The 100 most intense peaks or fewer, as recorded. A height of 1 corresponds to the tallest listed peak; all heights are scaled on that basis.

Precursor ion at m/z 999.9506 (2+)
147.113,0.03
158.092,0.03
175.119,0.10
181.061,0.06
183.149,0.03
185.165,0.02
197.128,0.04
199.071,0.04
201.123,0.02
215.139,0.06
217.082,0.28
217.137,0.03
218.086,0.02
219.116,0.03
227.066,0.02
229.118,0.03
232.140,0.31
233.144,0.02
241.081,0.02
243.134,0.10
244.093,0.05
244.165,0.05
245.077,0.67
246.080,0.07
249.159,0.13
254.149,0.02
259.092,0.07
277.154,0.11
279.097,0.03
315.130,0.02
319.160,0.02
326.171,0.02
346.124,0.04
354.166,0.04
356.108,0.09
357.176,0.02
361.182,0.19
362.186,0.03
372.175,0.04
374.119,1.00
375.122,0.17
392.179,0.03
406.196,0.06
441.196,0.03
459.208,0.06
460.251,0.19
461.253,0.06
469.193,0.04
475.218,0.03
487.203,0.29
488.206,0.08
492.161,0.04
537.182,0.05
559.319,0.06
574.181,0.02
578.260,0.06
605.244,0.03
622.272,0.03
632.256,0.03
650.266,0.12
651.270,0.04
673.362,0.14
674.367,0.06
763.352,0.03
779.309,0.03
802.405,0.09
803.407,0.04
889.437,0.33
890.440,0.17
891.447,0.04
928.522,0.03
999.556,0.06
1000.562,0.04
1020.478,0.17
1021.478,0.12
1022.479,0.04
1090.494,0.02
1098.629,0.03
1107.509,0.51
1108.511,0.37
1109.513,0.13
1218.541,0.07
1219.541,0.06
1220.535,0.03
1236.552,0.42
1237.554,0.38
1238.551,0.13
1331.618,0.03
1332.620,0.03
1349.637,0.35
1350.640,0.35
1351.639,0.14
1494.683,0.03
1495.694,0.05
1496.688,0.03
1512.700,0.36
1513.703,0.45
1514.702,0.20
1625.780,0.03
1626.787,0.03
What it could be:
#1 DEEIYLESMSENVVEGR (prob. 99%)
Modified residues: none; Intensity explained: 91%; Bond coverage: 15 of 16; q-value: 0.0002; Protein match: ABC transporter related protein (Cthe_1862, A3DGK4); Position in protein: 294-310; Order taken from the database: D1-E2
Annotated peaks: 175.119 [y1], 232.140 [y2], 361.182 [y3], 460.251 [y4], 559.319 [y5], 673.362 [y6], 802.405 [y7], 889.437 [y8], 1020.478 [y9], 1107.509 [y10], 1236.552 [y11], 1349.637 [y12], 1512.700 [y13], 1625.780 [y14], 245.077 [b2], 374.119 [b3], 487.203 [b4], 650.266 [b5], 763.352 [b6], 158.092 [y1-NH3], 1218.541 [y11-H2O], 1331.618 [y12-H2O], 1332.620 [y12-NH3], 1494.683 [y13-H2O], 227.066 [b2-H2O], 356.108 [b3-H2O], 469.193 [b4-H2O], 632.256 [b5-H2O], 217.082 [a2], 346.124 [a3], 459.208 [a4], 622.272 [a5], 201.123 [internal VE-CO], 215.139 [internal EI-CO], 229.118 [internal VE], 241.081 [internal EE-H2O], 243.134 [internal EI], 244.093 [internal EN], 249.159 [internal IY-CO], 259.092 [internal EE], 277.154 [internal IY], 354.166 [internal EEI-H2O], 372.175 [internal EEI], 406.196 [internal EIY], 218.086 [a2+i], 233.144 [y2+i], 246.080 [b2+i], 362.186 [y3+i], 375.122 [b3+i], 461.253 [y4+i], 488.206 [b4+i], 651.270 [b5+i], 674.367 [y6+i], 803.407 [y7+i], 890.440 [y8+i], 891.447 [y8+2i], 1021.478 [y9+i], 1022.479 [y9+2i], 1108.511 [y10+i], 1109.513 [y10+2i], 1219.541 [y11-H2O+i], 1220.535 [y11-H2O+2i], 1237.554 [y11+i], 1238.551 [y11+2i], 1350.640 [y12+i], 1351.639 [y12+2i], 1495.694 [y13-H2O+i], 1496.688 [y13-H2O+2i], 1513.703 [y13+i], 1514.702 [y13+2i], 1626.787 [y14+i]

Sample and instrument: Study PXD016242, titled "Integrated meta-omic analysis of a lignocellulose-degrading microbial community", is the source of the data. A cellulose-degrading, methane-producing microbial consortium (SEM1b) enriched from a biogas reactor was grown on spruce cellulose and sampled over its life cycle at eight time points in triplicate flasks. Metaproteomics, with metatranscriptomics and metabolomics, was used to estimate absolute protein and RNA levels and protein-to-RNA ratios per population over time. Sample conditions: organism: SEM1b microbial consortium (Ruminiclostridium thermocellum, Coprothermobacter proteolyticus, Methanothermobacter thermautotrophicus and others); material: cells from culture; medium: spruce cellulose medium; time: 13 h. Protease: trypsin. Peptides were fragmented with HCD and the spectra were recorded on Q Exactive.